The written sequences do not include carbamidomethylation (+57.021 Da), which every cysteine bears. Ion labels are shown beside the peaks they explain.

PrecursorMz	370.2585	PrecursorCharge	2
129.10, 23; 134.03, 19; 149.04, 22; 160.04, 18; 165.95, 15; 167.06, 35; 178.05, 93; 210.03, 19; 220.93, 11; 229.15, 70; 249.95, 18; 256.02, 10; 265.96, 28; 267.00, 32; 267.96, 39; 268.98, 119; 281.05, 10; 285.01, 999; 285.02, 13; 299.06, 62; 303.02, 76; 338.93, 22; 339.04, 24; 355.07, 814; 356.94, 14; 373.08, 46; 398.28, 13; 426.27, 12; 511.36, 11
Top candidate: no reliable match
Measured neutral mass: 738.502 Da

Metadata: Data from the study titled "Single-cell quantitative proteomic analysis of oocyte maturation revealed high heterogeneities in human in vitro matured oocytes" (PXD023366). The material is from Homo sapiens. Sample conditions: material: oocyte (single cell); time: germinal vesicle stage; treatment: none (immature). The enzyme used for digestion was trypsin. The instrument in this experiment was Q Exactive HF; ions were fragmented by HCD.